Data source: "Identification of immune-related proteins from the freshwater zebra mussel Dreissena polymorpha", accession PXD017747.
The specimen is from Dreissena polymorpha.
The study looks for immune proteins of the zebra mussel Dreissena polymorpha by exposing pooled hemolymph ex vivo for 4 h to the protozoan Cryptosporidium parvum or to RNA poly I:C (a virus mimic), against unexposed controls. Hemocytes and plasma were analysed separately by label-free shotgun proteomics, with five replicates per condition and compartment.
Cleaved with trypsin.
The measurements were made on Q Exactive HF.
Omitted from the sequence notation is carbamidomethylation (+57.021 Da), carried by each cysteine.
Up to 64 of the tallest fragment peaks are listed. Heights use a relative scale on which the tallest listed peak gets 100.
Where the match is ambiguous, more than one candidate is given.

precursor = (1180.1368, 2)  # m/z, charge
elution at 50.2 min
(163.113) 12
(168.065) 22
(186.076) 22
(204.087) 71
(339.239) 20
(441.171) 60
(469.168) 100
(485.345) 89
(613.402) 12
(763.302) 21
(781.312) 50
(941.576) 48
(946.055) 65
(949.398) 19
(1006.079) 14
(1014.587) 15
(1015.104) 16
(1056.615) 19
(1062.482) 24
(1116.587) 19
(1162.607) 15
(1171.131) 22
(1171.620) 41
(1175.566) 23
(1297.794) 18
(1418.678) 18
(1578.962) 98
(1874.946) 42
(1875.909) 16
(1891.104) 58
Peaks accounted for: 485.345 is y4; 613.402 is y6 +GA; 941.576 is y9 +IQS; 1056.615 is y10 +D; 1297.794 is y12 +LK; 1578.962 is y15 +PAL; 1891.104 is y18 +PTN; 946.055 is y18(2+); 1014.587 is y19(2+) +H; 469.168 is b4; 781.312 is b7 +PTN; 949.398 is b9 +PA; 1062.482 is b10 +L; 1175.566 is b11 +L; 1418.678 is b13 +KD; 1874.946 is b18; 1006.079 is y19-17(2+); 763.302 is b7-18; 441.171 is a4; 1171.131 is prec-18(2+); 1171.620 is prec-17(2+); 339.239 is internal PLK
Peptide: (+42.01)-SSDHPTNPALLKDIQSGAPLKK
Match probability: 0.90
Runners-up: none
Modified residues: acetylation on the N-terminus
Monoisotopic mass: 2358.2543 Da
Share of listed intensity explained: 82%
Protein: Thymosin beta (DPMN_113171, A0A9D4KH13)
Location: 2-23
Organism: Dreissena polymorpha
Measured neutral mass: 2358.259 Da